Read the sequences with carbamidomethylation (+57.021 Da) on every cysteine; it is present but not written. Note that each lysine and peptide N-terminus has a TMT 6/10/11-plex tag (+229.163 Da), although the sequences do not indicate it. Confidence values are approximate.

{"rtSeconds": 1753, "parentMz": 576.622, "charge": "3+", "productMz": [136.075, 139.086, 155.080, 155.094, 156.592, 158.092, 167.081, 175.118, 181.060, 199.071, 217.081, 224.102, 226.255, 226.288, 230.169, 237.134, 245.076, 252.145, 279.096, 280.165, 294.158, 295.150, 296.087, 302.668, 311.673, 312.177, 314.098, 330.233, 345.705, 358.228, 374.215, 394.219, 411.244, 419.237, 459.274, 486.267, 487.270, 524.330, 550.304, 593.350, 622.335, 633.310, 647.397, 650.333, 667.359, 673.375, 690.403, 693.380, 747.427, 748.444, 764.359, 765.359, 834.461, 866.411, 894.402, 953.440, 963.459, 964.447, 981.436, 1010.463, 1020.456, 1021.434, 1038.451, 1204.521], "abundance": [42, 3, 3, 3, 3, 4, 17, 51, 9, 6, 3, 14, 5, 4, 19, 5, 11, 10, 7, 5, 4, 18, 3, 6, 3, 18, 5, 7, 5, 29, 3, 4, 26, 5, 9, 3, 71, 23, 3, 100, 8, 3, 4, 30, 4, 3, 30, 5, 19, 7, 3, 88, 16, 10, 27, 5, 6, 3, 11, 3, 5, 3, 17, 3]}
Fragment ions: y_1 +R = 175.118, y_2 +H = 312.177, y_2++ = 156.592, y_3 +V = 411.244, y_4 +I = 524.330, y_5 +S[-18.0106] = 593.350, y_6 +P = 690.403, y_6++ = 345.705, y_7 +G = 747.427, y_7++ = 374.215, y_8 +S = 834.461, b_1 +Q = 358.228, b_2 +E = 487.270, b_3 +Y = 650.333, b_4 +D = 765.359, b_5 +E = 894.402, b_6 +S = 981.436, b_7 +G = 1038.451, b_9 +PS[-18.0106] = 1204.521, y_1-NH3 = 158.092, y_2-NH3 = 295.150, y_3-NH3 = 394.219, y_6-NH3 = 673.375, b_3-NH3 = 633.310, b_7-NH3 = 1021.434, a_1 = 330.233, a_2 = 459.274, a_3 = 622.335, a_5 = 866.411, a_6 = 953.440, a_7 = 1010.463, internal PS[-18.0106]-CO = 139.086, internal GP = 155.080, internal PS[-18.0106] = 167.081, internal ES-H2O = 199.071, internal ES = 217.081, internal GPS[-18.0106] = 224.102, internal VH = 237.134, internal DE = 245.076, internal YD = 279.096, internal PS[-18.0106]I = 280.165, internal S[-18.0106]IVH = 419.237, immonium Y = 136.075, tag ion = 230.169
Candidates, best first: {"QEYDESGPS[-18.0106]IVHR": "90%"}
Modified residues: dehydration on S9 | Theoretical neutral mass: 1726.8478 Da | Explained intensity: 89% | Bonds covered: 12 of 12 | Residues the ladder does not order: none

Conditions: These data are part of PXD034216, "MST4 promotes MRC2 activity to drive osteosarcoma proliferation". In terms of species, the sample is from Homo sapiens. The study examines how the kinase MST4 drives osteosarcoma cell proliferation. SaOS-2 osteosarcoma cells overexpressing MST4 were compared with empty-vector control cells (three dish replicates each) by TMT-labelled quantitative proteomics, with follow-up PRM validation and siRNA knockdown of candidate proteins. Conditions of this sample: strain: SaOS-2; material: osteosarcoma cells; tmt mix: MST4 overexpression and empty vector control, three replicates each. Digest: trypsin. These are HCD spectra acquired on Orbitrap Fusion.